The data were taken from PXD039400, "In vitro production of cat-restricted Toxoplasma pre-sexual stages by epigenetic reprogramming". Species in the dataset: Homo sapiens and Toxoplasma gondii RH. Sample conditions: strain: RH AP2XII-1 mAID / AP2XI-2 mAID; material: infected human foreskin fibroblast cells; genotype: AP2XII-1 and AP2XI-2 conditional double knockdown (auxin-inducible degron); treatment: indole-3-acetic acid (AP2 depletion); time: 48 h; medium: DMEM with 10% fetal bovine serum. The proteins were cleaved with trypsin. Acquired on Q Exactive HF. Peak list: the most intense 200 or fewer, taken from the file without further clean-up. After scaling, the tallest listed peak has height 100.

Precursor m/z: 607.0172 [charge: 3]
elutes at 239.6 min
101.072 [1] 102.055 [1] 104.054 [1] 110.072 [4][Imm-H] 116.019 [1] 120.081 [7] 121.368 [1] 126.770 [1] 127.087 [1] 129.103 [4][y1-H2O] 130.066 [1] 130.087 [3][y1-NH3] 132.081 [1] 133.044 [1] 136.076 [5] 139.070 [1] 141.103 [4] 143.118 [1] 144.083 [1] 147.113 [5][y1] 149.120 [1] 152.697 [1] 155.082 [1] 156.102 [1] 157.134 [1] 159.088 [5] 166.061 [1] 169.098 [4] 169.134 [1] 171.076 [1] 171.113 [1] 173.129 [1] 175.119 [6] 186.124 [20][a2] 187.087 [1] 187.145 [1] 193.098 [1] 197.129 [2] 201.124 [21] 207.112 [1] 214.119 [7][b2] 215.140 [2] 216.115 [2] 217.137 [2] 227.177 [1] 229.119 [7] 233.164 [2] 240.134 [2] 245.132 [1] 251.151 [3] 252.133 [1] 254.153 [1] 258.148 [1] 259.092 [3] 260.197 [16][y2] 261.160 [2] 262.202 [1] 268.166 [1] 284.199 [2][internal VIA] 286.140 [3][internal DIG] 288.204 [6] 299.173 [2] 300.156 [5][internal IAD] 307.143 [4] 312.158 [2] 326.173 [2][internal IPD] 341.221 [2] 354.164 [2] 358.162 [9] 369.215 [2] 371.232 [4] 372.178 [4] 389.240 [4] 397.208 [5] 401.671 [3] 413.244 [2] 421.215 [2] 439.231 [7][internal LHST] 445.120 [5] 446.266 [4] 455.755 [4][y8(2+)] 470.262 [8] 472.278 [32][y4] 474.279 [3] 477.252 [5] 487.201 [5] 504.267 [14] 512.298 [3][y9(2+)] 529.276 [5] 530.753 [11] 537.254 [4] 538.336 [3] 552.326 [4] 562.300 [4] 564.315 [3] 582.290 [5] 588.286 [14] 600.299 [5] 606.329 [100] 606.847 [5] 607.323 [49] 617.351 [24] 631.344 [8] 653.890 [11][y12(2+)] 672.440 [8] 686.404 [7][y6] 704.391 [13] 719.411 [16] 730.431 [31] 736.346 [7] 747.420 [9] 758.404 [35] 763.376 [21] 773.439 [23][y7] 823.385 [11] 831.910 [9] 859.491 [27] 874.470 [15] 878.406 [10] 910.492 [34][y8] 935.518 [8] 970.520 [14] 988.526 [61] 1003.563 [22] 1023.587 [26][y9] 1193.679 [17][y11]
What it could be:
* NVIADIGLLHSTIPDLK: 99%
Modifications: none; Elemental formula: C82H139N21O25; Cleavages seen: 10 of 16; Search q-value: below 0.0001; Source protein: Sap18 (Sin3 associated polypeptide p18),putative (BN1205_048010, V4ZG90); Residues: 569-585; Species: Toxoplasma gondii; Observed mass: 1818.030 Da; Order taken from the database: N1-V2, I3-D5, G7-L8, T12-I13, P14-D15